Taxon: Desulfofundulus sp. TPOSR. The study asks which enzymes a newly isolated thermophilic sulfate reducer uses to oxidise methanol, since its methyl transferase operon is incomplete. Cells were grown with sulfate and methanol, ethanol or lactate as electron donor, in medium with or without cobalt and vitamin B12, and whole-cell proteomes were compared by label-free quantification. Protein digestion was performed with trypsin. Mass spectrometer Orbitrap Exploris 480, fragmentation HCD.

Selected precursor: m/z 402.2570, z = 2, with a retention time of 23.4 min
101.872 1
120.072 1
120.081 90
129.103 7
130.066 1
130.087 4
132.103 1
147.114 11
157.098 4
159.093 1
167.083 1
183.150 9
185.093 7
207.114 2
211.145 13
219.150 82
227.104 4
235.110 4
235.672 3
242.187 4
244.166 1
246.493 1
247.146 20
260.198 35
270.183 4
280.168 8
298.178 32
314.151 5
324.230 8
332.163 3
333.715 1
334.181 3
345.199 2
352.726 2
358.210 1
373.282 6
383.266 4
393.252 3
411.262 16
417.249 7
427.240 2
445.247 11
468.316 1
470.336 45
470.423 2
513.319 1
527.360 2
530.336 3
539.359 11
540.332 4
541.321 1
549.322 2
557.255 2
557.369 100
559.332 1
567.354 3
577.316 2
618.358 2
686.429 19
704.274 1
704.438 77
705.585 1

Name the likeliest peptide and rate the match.
VFSPIIK
Estimated probability: 99%

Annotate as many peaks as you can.
immonium F at 120.081; y1-H2O at 129.103; y1-NH3 at 130.087; y1 at 147.114; SP-CO internal at 157.098; SP-H2O internal at 167.083; PI-CO internal at 183.150; SP internal at 185.093; FS-CO internal at 207.114; PI internal at 211.145; a2 at 219.150; FS internal at 235.110; y4(2+) at 235.672; y2-H2O at 242.187; b2 at 247.146; y2 at 260.198; y5-H2O(2+) at 270.183; SPI-H2O internal at 280.168; SPI internal at 298.178; FSP-H2O internal at 314.151; PII internal at 324.230; FSP internal at 332.163; b3 at 334.181; y6(2+) at 352.726; y3 at 373.282; p-H2O(2+) at 393.252; SPII internal at 411.262; FSPI internal at 445.247; y4 at 470.336; y5-H2O at 539.359; y5 at 557.369; y6-H2O at 686.429; y6 at 704.438

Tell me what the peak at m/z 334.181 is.
That's b3 at m/z 334.181, in other words the first 3 residues (VFS), charge 1+.

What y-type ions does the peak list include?
y1, y2, y3, y4, y5 and y6.